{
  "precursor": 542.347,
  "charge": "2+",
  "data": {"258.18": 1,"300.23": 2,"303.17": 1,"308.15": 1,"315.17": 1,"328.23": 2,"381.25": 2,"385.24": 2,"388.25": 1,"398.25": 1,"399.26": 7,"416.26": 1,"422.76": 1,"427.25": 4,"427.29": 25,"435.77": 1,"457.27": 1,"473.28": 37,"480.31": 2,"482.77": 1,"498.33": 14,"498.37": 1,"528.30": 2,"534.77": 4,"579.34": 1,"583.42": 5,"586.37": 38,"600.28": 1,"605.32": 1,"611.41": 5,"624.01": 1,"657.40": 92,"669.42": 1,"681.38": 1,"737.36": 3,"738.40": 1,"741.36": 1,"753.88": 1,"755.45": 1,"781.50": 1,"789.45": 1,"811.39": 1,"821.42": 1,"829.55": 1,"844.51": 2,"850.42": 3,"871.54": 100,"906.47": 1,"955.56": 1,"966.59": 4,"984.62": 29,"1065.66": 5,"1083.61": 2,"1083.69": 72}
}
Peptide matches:
1. VLK(hib)AIGLQR - good
Modifications: hydroxyisobutyrylation on K3
Calculated monoisotopic mass: 1082.6812 Da
Explained intensity: 87%
Bonds covered: 6 of 8
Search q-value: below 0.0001
Species: Mus musculus
Neutral mass: 1082.679 Da
Fragment matches: 416.26 y3, 473.28 y4, 586.37 y5, 657.40 y6, 871.54 y7, 984.62 y8, 427.29 b3, 498.33 b4, 611.41 b5, 480.31 b4-H2O, 583.42 a5, 1083.69 p, 300.23 int LK(hib)-CO, 328.23 int LK(hib), 399.26 int LK(hib)A

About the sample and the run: The sample under study is from Mus musculus. Recorded for this sample: material: kidney. Proteolysis: trypsin. Acquired on timsTOF Pro. Where isotope peaks gave a fragment's charge, it was converted to its singly charged m/z.